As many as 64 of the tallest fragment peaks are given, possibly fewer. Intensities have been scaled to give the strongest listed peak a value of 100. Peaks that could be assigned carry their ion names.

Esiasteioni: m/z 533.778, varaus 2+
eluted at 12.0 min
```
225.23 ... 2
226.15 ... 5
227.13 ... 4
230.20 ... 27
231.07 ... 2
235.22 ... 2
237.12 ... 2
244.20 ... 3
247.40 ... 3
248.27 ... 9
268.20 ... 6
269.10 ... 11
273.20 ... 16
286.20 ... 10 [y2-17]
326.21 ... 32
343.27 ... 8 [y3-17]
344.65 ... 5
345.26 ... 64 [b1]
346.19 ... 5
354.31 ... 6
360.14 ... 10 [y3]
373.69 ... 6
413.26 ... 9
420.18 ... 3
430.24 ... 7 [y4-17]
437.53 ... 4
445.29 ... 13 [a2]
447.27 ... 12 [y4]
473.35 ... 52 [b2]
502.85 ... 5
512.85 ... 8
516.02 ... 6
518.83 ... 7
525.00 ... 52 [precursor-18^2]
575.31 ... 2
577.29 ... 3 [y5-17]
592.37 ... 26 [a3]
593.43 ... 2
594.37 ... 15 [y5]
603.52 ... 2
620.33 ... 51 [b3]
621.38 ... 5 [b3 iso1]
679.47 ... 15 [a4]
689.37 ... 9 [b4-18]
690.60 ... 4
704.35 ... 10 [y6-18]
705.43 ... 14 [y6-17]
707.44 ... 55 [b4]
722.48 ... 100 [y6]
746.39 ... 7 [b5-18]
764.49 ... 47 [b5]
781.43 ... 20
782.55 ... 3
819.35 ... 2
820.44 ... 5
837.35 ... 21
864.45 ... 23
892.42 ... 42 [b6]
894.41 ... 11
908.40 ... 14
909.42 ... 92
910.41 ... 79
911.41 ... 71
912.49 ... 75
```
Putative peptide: [+229.1629]-DQFSGQR, probability 0.99
Monoisotopic mass: 1065.5406 Da | Intensity explained: 50% | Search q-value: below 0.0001 | From protein: Lymphocyte antigen 75 (Ly75, Q60767) | Residues: 703-709 | Species: Mus musculus | Order taken from the database: none

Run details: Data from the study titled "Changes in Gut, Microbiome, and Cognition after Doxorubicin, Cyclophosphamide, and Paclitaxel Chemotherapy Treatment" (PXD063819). The sample was sourced from Mus musculus. Mice were treated with chemotherapy (doxorubicin, cyclophosphamide and paclitaxel) to relate intestinal inflammation, gut microbiome changes and cognitive changes. Proteins were quantified in one TMT multiplex combining treated and control samples, split into basic-pH super-fractions. The digestion used trypsin. Acquisition was done on Orbitrap Eclipse. Fragment tolerance: 0.5 m/z.